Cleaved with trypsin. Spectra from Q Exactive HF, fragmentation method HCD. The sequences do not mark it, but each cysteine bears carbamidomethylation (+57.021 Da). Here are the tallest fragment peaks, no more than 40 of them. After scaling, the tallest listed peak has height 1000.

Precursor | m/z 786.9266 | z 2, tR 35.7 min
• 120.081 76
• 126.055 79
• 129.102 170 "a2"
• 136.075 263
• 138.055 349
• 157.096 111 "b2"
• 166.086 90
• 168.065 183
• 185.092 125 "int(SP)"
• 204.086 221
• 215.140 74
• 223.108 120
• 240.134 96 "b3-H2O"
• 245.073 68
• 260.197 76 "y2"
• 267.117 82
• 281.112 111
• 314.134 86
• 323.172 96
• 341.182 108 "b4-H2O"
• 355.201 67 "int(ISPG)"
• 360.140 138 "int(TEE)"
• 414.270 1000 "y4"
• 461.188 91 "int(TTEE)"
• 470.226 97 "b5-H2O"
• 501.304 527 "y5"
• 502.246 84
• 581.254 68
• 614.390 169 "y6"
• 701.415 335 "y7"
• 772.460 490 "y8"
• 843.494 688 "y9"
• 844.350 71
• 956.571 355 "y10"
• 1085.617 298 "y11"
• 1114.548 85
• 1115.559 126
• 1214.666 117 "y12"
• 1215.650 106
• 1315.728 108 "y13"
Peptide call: GVTTEEIAASISPGLK (confidence 99%)
Modified residues: none | Chemical formula: C68H117N17O25 | Monoisotopic mass: 1571.8407 Da | Share of listed intensity explained: 68% | Bonds covered: 12 of 15 | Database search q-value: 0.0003 | Stretches of unproven order: G1-V2, P13-G14, L15-K16